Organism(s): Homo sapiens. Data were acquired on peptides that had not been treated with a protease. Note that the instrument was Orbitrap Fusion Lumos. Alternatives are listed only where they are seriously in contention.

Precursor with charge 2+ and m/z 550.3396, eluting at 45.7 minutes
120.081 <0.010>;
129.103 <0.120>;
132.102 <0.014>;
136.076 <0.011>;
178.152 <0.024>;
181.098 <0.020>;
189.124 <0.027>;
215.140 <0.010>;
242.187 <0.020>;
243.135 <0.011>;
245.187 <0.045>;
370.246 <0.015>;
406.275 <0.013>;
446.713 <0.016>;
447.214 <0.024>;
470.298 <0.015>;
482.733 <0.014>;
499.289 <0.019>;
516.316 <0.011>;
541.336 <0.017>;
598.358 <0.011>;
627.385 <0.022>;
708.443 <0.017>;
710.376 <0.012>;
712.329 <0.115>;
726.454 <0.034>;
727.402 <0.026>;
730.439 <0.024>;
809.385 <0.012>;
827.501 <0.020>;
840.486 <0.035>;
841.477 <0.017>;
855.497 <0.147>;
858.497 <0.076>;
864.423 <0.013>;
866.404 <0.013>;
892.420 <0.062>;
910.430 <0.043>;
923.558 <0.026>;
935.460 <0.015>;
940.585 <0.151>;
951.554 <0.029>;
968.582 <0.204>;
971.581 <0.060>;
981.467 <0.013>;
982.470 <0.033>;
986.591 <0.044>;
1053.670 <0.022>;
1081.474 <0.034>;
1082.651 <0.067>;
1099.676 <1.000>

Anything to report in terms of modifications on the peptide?
None.

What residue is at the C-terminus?
Leucine or isoleucine [L/I].

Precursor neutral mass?
The expression (m/z − 1.00728) × 2 evaluates to 1098.665 Da.

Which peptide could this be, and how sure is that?
KLQEKVELL
Posterior probability: 0.99

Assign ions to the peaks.
mz,ion
132.10,y1
242.19,b2
245.19,y2
370.25,b3
470.30,internal KVEL
499.29,b4
541.34,prec-H2O++
627.39,b5
708.44,b6-H2O
726.45,b6
730.44,y6
827.50,a7
840.49,y7-H2O
841.48,y7-NH3
855.50,b7
858.50,y7
940.59,a8
951.55,b8-NH3
968.58,b8
971.58,y8
1099.68,prec

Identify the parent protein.
E3 ubiquitin-protein ligase BRE1A (RNF20, Q5VTR2), residues 194 to 202.